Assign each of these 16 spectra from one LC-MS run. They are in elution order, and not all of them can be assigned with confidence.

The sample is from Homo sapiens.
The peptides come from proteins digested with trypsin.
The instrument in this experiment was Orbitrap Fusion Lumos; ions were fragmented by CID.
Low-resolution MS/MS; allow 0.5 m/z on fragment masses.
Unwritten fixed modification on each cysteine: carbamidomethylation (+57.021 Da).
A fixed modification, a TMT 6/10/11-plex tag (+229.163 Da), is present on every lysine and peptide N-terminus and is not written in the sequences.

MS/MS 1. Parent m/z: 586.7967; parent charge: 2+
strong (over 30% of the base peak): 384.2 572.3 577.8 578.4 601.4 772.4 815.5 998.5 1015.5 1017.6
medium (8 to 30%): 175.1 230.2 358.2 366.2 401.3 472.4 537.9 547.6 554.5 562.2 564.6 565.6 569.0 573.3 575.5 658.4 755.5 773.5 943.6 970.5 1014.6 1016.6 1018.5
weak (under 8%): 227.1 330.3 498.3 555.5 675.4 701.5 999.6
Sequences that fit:
* QNEGNPER, probability 99%
Matched intensity: 59%
Backbone bonds with an ion: 6 of 7
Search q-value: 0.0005
Source protein: Periphilin-1 (PPHLN1, Q8NEY8)
Fragment assignments:
175.1  y1
330.3  a1
358.2  b1
384.2  y3-NH3
401.3  y3
472.4  b2
498.3  y4-NH3
572.3  y5
577.8  precursor-H2O^2+
601.4  b3
658.4  b4
701.5  y6
755.5  b5-NH3
772.4  b5
773.5  b5 isotope
815.5  y7
970.5  a7
998.5  b7
999.6  b7 isotope

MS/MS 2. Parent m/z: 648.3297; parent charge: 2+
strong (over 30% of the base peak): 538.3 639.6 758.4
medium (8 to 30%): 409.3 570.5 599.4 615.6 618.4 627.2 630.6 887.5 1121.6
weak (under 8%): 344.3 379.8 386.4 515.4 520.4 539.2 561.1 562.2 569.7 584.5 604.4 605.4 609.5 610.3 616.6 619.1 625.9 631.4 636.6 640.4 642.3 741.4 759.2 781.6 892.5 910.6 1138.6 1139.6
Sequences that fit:
* REQDEAYR, probability 98%
Matched intensity: 59%
Backbone bonds with an ion: 5 of 7
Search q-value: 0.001
Source protein: FAS-associated factor 1 (FAF1, Q9UNN5)
Fragment assignments:
386.4  b1
409.3  y3
515.4  b2
520.4  y4-H2O
538.3  y4
539.2  y4 isotope
639.6  precursor-H2O^2+
741.4  b4-NH3
758.4  b4
781.6  y6
887.5  b5
892.5  y7-H2O
910.6  y7
1121.6  b7

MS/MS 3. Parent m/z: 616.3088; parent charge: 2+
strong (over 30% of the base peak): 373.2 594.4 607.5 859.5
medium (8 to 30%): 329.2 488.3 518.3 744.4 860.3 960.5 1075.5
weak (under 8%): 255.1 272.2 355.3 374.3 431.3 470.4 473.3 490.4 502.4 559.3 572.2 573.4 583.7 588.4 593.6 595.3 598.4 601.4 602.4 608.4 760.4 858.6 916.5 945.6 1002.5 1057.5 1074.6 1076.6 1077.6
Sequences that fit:
* GSGSPEDTPR, probability 99%
Matched intensity: 69%
Backbone bonds with an ion: 8 of 9
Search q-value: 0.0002
Source protein: Dedicator of cytokinesis protein 6 (DOCK6, Q96HP0)
Fragment assignments:
255.1  y2-NH3
272.2  y2
355.3  y3-H2O
373.2  y3
374.3  b2
431.3  b3
470.4  y4-H2O
473.3  y9^2+
488.3  y4
490.4  a4
518.3  b4
607.5  precursor-H2O^2+
744.4  b6
858.6  y8
859.5  b7
860.3  b7 isotope
945.6  y9
960.5  b8
1057.5  b9

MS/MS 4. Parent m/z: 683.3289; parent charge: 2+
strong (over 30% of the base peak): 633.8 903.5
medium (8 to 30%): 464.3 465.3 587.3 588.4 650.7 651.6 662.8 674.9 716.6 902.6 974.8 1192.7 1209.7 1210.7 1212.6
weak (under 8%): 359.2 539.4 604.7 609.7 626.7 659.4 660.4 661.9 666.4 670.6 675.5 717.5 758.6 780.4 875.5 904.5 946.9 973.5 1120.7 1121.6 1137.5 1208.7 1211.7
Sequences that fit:
* EAEVEDMASR, probability 60%
* other, probability 40%
Fragment assignments:
359.2  b1
464.3  y4
902.6  b6

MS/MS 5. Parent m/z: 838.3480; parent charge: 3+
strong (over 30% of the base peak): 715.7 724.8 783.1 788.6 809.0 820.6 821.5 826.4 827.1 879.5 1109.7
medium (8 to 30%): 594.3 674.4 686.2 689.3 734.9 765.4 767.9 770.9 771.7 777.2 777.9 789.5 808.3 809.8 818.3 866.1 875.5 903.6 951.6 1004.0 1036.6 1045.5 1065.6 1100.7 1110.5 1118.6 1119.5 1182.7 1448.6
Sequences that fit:
* TQDDGEDENNTWNGNSTQQM, probability 90%
Matched intensity: 46%
Backbone bonds with an ion: 11 of 19
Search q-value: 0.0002
Source protein: UBX domain-containing protein 4 (UBXN4, Q92575)
Fragment assignments:
594.3  y5
674.4  b10^2+
689.3  b4
724.8  b11^2+
765.4  y7
809.0  b12-H2O^2+
818.3  b12^2+
866.1  b13-H2O^2+
875.5  b6
879.5  y8
903.6  b14^2+
951.6  b15-H2O^2+
1004.0  b16^2+
1065.6  y9
1109.7  b18-H2O^2+
1118.6  b18^2+
1182.7  b19^2+
1448.6  b11

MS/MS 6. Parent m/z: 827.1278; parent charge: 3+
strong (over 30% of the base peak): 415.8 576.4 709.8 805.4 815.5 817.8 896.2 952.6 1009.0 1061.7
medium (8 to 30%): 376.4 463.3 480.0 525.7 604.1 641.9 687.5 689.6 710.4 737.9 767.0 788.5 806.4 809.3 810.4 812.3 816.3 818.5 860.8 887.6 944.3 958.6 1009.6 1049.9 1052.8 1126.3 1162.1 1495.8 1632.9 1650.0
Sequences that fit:
* KQDQPTFDNSGNILSK, probability 99%
Matched intensity: 56%
Backbone bonds with an ion: 9 of 15
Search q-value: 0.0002
Source protein: Nesprin-2 (SYNE2, Q8WXH0)
Fragment assignments:
376.4  y1
415.8  b3^2+
463.3  y2
480.0  b4^2+
576.4  y3
687.5  a2
689.6  y4
709.8  b8^2+
767.0  b9^2+
860.8  y6
896.2  b12^2+
952.6  b13^2+
958.6  b4
1009.0  b14^2+
1052.8  b15^2+
1061.7  y8
1632.9  y13-NH3
1650.0  y13

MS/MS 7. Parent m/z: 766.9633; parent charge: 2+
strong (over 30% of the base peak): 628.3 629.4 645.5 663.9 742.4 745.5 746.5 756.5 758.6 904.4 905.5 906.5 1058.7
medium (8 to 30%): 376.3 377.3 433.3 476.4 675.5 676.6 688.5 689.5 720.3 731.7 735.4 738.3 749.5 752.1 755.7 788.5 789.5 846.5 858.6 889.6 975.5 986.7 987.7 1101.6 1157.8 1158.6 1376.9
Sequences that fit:
* FVAGALGPTNK, probability 99%
Matched intensity: 19%
Backbone bonds with an ion: 6 of 10
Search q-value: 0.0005
Source protein: Methionine synthase (MTR, Q99707)
Fragment assignments:
376.3  y1
476.4  b2
675.5  b5
688.5  y4
745.5  y5
788.5  b6
858.6  y6
986.7  y8
1157.8  b10

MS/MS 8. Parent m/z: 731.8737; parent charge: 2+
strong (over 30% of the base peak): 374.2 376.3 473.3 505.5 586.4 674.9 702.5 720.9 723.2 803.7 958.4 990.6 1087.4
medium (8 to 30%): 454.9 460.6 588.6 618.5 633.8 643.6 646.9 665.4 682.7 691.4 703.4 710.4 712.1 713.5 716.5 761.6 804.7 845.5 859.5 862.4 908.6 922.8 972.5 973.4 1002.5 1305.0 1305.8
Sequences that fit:
* ELEEENMALR, probability 65%
* other, probability 35%
Fragment assignments:
702.5  a4
723.2  precursor-H2O^2+
845.5  y7-NH3
859.5  b5
862.4  y7
973.4  b6 or y8-H2O
1087.4  b7-NH3 or y9-NH3

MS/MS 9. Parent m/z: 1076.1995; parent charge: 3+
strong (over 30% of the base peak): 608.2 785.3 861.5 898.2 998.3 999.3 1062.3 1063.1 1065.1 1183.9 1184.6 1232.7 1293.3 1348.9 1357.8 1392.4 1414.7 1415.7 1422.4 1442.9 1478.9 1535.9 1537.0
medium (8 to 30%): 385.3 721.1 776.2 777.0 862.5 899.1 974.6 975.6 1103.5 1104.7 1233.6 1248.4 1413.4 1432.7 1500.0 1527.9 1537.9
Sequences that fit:
* NTSSLELEESLPEQPETGRQEEELPR, probability 90%
Matched intensity: 43%
Backbone bonds with an ion: 9 of 25
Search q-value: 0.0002
Source protein: Rab11 family-interacting protein 1 (RAB11FIP1, Q6WKZ4)
Fragment assignments:
385.3  y3
721.1  y12^2+
776.2  y13-H2O^2+ or y13-NH3^2+
785.3  y13^2+
861.5  b6
862.5  b6 isotope
898.2  y15^2+
974.6  b7
975.6  b7 isotope
998.3  y17^2+
1062.3  y18^2+
1103.5  b8
1183.9  y20^2+
1232.7  b9
1233.6  b9 isotope
1248.4  y21^2+
1414.7  b11-H2O
1415.7  b11-H2O isotope
1432.7  b11

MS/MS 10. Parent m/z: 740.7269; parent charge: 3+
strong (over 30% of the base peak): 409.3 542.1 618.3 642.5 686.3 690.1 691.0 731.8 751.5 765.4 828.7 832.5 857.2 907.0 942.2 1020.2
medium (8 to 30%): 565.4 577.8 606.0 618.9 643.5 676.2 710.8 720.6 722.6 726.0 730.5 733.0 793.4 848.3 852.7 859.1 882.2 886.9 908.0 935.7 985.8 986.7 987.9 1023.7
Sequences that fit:
* VVTLVEDPAGCVWGVAYR, probability 90%
Matched intensity: 48%
Backbone bonds with an ion: 11 of 17
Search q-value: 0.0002
Source protein: Glutathione-specific gamma-glutamylcyclotransferase 2 (CHAC2, Q8WUX2)
Fragment assignments:
409.3  y3
565.4  y5
606.0  b10^2+
618.3  y11^2+
642.5  b4
643.5  b4 isotope
676.2  y12^2+
686.3  b11^2+
751.5  y6
828.7  b13^2+
832.5  y7-H2O
857.2  b14^2+
907.0  b15^2+
942.2  b16^2+
985.8  b7
986.7  b7 isotope
1023.7  b17^2+

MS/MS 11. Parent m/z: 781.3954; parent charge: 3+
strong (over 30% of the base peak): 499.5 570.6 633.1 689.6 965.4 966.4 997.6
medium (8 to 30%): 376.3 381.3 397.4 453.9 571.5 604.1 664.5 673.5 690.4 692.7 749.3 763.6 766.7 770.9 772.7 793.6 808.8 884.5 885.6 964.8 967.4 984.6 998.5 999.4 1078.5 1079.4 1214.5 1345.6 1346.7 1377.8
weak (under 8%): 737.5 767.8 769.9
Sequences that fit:
* GLGLPGCIPGLLPENSMDCI, probability 90%
Matched intensity: 69%
Backbone bonds with an ion: 5 of 19
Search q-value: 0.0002
Source protein: Histone chaperone ASF1B (ASF1B, Q9NVP2)
Fragment assignments:
499.5  b8^2+
570.6  b4
571.5  b4 isotope
633.1  b11^2+
689.6  b12^2+
793.6  b14-H2O^2+
884.5  b7
965.4  y8
966.4  y8 isotope
997.6  b8
998.5  b8 isotope
1078.5  y9
1079.4  y9 isotope
1345.6  y12
1346.7  y12 isotope
1377.8  b12

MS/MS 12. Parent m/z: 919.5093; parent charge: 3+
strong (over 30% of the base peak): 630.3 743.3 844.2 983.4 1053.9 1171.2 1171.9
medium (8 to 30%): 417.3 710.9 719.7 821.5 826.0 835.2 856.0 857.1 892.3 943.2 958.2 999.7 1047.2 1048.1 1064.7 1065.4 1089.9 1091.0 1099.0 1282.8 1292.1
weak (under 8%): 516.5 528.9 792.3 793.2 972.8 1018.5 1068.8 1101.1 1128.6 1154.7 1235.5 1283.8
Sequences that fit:
* SDQLGLPQTLQQEFSLINVQIR, probability 60%
* other, probability 40%
Fragment assignments:
1064.7  b17^2+
1068.8  b8
1089.9  y9
1099.0  y19^2+
1171.2  b19^2+
1235.5  b20^2+
1282.8  b10
1283.8  b10 isotope
1292.1  b21^2+

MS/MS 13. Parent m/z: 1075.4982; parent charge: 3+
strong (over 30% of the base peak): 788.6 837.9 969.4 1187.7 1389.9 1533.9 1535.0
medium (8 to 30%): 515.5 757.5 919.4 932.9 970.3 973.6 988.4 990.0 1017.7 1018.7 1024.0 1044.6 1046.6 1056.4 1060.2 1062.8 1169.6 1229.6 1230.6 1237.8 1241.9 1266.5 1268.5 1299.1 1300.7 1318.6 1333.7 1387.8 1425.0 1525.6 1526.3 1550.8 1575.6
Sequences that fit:
* SYDSGSFTIMQEVYSAFLPDGCDHLR, probability 90%
Matched intensity: 54%
Backbone bonds with an ion: 11 of 25
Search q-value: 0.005
Source protein: Gem-associated protein 5 (GEMIN5, Q8TEQ6)
Fragment assignments:
757.5  y6
788.6  b12^2+
837.9  b13^2+
919.4  b14^2+
969.4  y8
970.3  y8 isotope
973.6  b7
1046.6  a8
1169.6  b9-H2O
1187.7  b9
1229.6  y10
1230.6  y10 isotope
1300.7  y11
1318.6  b10
1387.8  y12
1525.6  b25^2+
1550.8  y13
1575.6  b12

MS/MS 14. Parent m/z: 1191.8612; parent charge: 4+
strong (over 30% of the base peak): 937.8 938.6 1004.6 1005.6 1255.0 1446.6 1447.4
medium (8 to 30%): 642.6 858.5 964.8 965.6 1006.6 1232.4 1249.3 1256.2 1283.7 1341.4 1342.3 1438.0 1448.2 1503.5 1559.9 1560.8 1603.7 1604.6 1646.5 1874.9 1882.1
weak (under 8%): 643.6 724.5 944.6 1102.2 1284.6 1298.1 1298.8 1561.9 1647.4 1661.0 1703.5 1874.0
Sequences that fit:
* QQEQDPTNLYISNLPLSMDEQELENMLKPFGQVISTR, probability 90%
Matched intensity: 47%
Backbone bonds with an ion: 8 of 36
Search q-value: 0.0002
Source protein: RNA-binding motif, single-stranded-interacting protein 1 (RBMS1, P29558)
Fragment assignments:
642.6  b9^2+
858.5  b5
937.8  b14^2+
964.8  y23^3+
1004.6  y9
1005.6  y9 isotope
1232.4  y19^2+
1283.7  b9
1284.6  b9 isotope
1298.1  y20^2+
1341.4  y21^2+
1446.6  y23^2+ or b10
1559.9  b11 or y25^2+
1603.7  y26^2+
1874.0  b14

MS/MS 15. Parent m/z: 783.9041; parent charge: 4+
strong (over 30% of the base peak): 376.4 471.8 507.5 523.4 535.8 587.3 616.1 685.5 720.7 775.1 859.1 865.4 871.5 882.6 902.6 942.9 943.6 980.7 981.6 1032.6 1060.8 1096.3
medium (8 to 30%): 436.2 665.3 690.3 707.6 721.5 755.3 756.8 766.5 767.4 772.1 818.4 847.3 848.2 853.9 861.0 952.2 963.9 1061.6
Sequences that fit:
* EGAAEALAAGADIAEFSVGGMDFSLFK, probability 90%
Matched intensity: 46%
Backbone bonds with an ion: 11 of 26
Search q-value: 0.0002
Source protein: UDP-glucose:glycoprotein glucosyltransferase 1 (UGGT1, Q9NYU2)
Fragment assignments:
376.4  y1
436.2  y5^2+ or b7^2+
523.4  y2
616.1  y9^2+
665.3  y10^2+
685.5  b13^2+
847.3  y13^2+
859.1  b16^2+
871.5  b7
882.6  y14^2+
902.6  b17^2+
952.2  b18^2+
980.7  b19^2+
1060.8  y18^2+
1096.3  y19^2+

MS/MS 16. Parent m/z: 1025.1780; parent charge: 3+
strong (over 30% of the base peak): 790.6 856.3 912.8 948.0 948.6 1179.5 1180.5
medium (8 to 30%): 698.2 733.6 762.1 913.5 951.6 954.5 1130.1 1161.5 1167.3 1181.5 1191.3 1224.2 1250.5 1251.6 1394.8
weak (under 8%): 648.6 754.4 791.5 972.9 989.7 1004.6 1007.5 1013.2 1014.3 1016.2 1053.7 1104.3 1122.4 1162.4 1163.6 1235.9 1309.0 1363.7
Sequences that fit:
* YAETLFDILVAGGMLAPGGTLADDM[Oxidation]MR, probability 30%
* YAETLFDILVAGGMLAPGGTLADDMM[Oxidation]R, probability 25%
* other, probability 45%
The peaks do not settle the modification site.
Fragment assignments (top candidate):
698.2  b10^2+
733.6  b11^2+
754.4  y6
762.1  b12^2+
790.6  b13^2+
856.3  b14^2+
912.8  b15^2+
948.0  b16^2+
954.5  b6
1007.5  y9-H2O
1016.2  b18-H2O^2+
1053.7  b19^2+
1104.3  b20^2+
1161.5  y11-H2O
1179.5  y11
1180.5  y11 isotope
1250.5  y12
1251.6  y12 isotope
1363.7  y13
1394.8  b10